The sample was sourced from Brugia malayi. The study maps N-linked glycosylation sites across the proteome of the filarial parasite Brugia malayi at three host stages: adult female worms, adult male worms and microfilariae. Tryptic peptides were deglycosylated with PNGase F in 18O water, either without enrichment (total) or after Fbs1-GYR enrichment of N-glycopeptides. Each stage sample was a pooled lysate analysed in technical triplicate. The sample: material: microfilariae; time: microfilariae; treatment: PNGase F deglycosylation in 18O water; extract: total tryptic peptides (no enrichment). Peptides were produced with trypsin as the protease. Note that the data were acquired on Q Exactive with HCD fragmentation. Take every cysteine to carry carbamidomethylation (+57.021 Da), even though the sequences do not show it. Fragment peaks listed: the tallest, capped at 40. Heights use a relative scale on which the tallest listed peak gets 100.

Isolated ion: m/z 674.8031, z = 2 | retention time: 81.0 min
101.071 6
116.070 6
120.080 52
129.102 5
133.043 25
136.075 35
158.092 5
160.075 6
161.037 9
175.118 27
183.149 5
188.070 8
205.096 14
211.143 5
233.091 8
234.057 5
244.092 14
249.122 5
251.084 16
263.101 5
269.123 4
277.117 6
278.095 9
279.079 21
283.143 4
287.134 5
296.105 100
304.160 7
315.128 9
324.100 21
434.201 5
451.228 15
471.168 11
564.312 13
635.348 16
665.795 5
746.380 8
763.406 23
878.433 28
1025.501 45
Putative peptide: CYFDQALFER (confident)
Elemental formula: C61H85N15O18S
Precursor error: -0.1 ppm
Matched intensity: 80%
Protein: BMA-LAM-2, isoform d (bma-lam-2, A0A0J9XNX7)
Protein positions: 367-376
Species: Brugia malayi
Order taken from the database: C1-Y2
Peaks accounted for: [(175.12, "y1"), (304.16, "y2"), (451.23, "y3"), (564.31, "y4"), (635.35, "y5"), (763.41, "y6"), (878.43, "y7"), (1025.50, "y8"), (324.10, "b2"), (471.17, "b3"), (158.09, "y1-NH3"), (287.13, "y2-NH3"), (434.20, "y3-NH3"), (746.38, "y6-NH3"), (133.04, "a1"), (296.11, "a2"), (665.80, "precursor-H2O^2+"), (244.09, "int DQ"), (249.12, "int FE-CO"), (263.10, "int FD"), (277.12, "int FE"), (315.13, "int DQA"), (101.07, "immonium Q"), (120.08, "immonium F"), (136.08, "immonium Y")]